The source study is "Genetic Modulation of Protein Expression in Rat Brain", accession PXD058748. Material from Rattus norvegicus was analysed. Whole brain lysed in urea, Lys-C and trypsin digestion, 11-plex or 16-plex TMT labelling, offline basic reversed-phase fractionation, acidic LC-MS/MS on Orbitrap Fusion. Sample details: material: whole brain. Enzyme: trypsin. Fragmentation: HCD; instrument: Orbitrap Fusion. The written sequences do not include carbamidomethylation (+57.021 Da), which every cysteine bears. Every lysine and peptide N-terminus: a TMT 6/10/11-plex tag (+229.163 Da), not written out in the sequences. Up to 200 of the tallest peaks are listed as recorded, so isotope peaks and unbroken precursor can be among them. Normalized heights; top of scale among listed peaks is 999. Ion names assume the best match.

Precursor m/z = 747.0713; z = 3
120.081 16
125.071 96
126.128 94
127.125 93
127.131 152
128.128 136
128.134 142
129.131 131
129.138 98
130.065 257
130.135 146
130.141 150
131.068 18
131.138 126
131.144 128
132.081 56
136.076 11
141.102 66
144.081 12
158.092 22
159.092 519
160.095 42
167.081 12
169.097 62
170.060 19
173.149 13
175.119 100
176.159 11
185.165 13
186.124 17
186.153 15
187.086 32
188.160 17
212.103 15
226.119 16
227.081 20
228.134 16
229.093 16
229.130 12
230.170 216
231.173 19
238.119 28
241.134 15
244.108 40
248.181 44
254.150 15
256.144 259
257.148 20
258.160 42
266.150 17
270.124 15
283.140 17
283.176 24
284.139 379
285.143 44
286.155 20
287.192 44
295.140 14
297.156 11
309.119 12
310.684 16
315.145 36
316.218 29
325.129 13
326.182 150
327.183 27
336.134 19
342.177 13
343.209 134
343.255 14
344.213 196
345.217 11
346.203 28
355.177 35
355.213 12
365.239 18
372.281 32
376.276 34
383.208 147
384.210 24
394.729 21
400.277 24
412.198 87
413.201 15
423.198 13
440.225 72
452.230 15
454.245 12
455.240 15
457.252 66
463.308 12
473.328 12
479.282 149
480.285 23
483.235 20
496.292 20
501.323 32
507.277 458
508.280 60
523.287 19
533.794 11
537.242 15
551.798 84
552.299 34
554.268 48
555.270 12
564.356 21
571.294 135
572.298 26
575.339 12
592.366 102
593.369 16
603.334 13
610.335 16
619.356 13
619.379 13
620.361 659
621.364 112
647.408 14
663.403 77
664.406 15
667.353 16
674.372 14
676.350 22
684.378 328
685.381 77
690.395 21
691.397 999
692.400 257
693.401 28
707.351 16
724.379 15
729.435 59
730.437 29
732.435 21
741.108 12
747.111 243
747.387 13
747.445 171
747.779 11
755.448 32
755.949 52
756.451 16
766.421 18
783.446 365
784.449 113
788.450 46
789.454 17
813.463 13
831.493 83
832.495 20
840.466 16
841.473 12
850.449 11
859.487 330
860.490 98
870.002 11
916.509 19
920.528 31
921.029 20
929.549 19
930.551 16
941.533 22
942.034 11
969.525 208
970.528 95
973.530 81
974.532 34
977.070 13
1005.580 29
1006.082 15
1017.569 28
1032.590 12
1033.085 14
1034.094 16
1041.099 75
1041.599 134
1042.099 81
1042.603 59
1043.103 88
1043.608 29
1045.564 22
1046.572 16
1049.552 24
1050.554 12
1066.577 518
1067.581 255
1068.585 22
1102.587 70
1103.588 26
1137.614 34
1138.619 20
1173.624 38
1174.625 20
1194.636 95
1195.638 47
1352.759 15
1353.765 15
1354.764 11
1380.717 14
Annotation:
175.119 y1 +R
343.209 y3 +PA
457.252 y4 +N
229.130 y4^2
571.294 y5 +N
684.378 y6 +I
783.446 y7 +V
969.525 y8 +W
1066.577 y9 +P
533.794 y9^2
1137.614 y10 +A
1194.636 y11 +G
1380.717 y12 +W
344.213 b1 +N
507.277 b2 +Y
620.361 b3 +L
691.397 b4 +A
788.450 b5 +P
859.487 b6 +A
1045.564 b7 +W
1102.587 b8 +G
1173.624 b9 +A
158.092 y1-NH3
326.182 y3-NH3
440.225 y4-NH3
554.268 y5-NH3
667.353 y6-NH3
766.421 y7-NH3
1049.552 y9-NH3
603.334 b3-NH3
674.372 b4-NH3
316.218 a1
479.282 a2
592.366 a3
663.403 a4
831.493 a6
1017.569 a7
141.102 AP-CO internal
169.097 AP internal
212.103 NP internal
226.119 GAP internal
228.134 IN internal
229.093 NN internal
244.108 WG internal
256.144 PW-CO internal
258.160 WV-CO internal
283.140 NPA internal
284.139 PW internal
286.155 WV internal
315.145 AWG internal
342.177 INN internal
355.177 PAW internal
383.208 PWV internal
412.198 PAWG internal
454.245 APWV internal
483.235 PAWGA internal
496.292 PWVI internal
610.335 PWVIN internal
724.379 PWVINN internal
136.076 Imm-Y
159.092 Imm-W
230.170 intact tag
126.128 tag reporter
127.125 tag reporter
127.131 tag reporter
128.128 tag reporter
128.134 tag reporter
129.131 tag reporter
129.138 tag reporter
130.135 tag reporter
130.141 tag reporter
131.138 tag reporter
131.144 tag reporter
160.095 Imm-W iso1
231.173 intact tag iso1
257.148 PW-CO internal iso1
285.143 PW internal iso1
327.183 y3-NH3 iso1
345.217 b1 iso1
384.210 PWV internal iso1
413.201 PAWG internal iso1
480.285 a2 iso1
508.280 b2 iso1
555.270 y5-NH3 iso1
572.298 y5 iso1
593.369 a3 iso1
621.364 b3 iso1
664.406 a4 iso1
685.381 y6 iso1
692.400 b4 iso1
693.401 b4 iso2
784.449 y7 iso1
789.454 b5 iso1
832.495 a6 iso1
860.490 b6 iso1
970.528 y8 iso1
1046.572 b7 iso1
1050.554 y9-NH3 iso1
1067.581 y9 iso1
1068.585 y9 iso2
1103.588 b8 iso1
1138.619 y10 iso1
1174.625 b9 iso1
1195.638 y11 iso1
Likeliest peptide: NYLAPAWGAPWVINNPAR [99%]
Calculated mass: 2238.1901 Da; Precursor mass error: +0.9 ppm; Explained intensity: 78%; Precursor neutral mass: 2238.192 Da